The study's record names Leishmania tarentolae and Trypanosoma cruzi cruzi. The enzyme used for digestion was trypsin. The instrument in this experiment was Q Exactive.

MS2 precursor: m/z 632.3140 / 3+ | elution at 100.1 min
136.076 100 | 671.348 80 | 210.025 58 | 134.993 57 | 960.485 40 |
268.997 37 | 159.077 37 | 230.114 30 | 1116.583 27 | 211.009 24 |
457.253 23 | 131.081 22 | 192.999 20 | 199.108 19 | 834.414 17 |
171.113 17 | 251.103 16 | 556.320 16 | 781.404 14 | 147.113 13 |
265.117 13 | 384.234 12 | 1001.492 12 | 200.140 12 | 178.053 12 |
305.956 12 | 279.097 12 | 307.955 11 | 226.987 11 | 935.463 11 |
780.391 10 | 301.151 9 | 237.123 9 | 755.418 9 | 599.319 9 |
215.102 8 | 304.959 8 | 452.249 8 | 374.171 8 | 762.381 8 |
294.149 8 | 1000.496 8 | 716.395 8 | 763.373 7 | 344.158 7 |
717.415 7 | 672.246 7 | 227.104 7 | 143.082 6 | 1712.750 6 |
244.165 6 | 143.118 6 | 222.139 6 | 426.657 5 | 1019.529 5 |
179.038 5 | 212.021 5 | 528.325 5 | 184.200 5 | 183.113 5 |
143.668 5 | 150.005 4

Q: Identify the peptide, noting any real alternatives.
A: RSAAAVDYTPTYFAAYK 99%

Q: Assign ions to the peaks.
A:
m/z 136.076: immonium Y
m/z 147.113: y1
m/z 230.114: internal SAA
m/z 301.151: internal SAAA
m/z 452.249: y4
m/z 457.253: b5
m/z 528.325: a6
m/z 556.320: b6
m/z 599.319: y5
m/z 671.348: b7
m/z 762.381: y6
m/z 834.414: b8
m/z 935.463: b9
m/z 960.485: y8

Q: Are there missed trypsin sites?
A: 1 left uncut: after R1.